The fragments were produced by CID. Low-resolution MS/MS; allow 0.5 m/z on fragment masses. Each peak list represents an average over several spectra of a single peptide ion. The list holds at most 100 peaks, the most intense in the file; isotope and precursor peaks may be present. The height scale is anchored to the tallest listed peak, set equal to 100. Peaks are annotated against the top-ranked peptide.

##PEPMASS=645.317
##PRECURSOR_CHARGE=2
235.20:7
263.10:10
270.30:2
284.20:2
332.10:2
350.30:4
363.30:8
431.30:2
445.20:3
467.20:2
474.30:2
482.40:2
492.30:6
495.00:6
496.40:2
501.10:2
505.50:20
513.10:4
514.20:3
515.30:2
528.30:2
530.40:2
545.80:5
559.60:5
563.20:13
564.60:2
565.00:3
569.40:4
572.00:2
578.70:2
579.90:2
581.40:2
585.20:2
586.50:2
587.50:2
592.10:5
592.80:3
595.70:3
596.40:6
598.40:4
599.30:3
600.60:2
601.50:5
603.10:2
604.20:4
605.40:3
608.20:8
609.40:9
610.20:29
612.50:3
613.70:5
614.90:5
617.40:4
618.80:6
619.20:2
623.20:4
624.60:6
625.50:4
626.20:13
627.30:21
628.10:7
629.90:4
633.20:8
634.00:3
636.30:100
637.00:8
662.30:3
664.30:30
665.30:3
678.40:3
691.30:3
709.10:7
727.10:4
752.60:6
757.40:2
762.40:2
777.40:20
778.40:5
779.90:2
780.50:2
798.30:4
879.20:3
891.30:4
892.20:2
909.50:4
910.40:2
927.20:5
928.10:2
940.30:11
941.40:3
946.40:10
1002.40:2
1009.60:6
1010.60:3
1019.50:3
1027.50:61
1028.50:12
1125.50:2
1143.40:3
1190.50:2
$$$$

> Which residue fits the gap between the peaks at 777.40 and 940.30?
gap=162.90; residue=tyrosine (Y); residue mass=163.06

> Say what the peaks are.
y3 +SEK: 363.30
y4 +E: 492.30
y5 +A: 563.20
y6 +T: 664.30
y7 +I: 777.40
y8 +Y: 940.30
y9 +S: 1027.50
b2 +VY: 263.10
b3 +S: 350.30
b4 +Y: 513.10
b5 +I: 626.20
b7 +TA: 798.30
b10 +ESE: 1143.40
y9-H2O++: 505.50
b3-H2O: 332.10
b5-H2O: 608.20
b8-H2O: 909.50
b10-H2O: 1125.50
a2: 235.20
parent-H2O++: 636.30
y6 isotope: 665.30
y7 isotope: 778.40
b8-H2O isotope: 910.40
y8 isotope: 941.40
y9 isotope: 1028.50

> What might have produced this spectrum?
VYSYITAESEK (firm, 99%)

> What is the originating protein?
Uncharacterized protein C21C3.14c (SPBC21C3.14c, Q9P7L0), residues 472 to 482.

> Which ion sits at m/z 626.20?
m/z 626.20 is assigned as b5, that is, the first 5 residues (VYSYI), charge 1+.

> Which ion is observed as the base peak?
The peak at m/z 636.30 is assigned to parent-H2O++, which represents the whole peptide after loss of water.

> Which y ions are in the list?
y3, y4, y5, y6, y7, y8 and y9.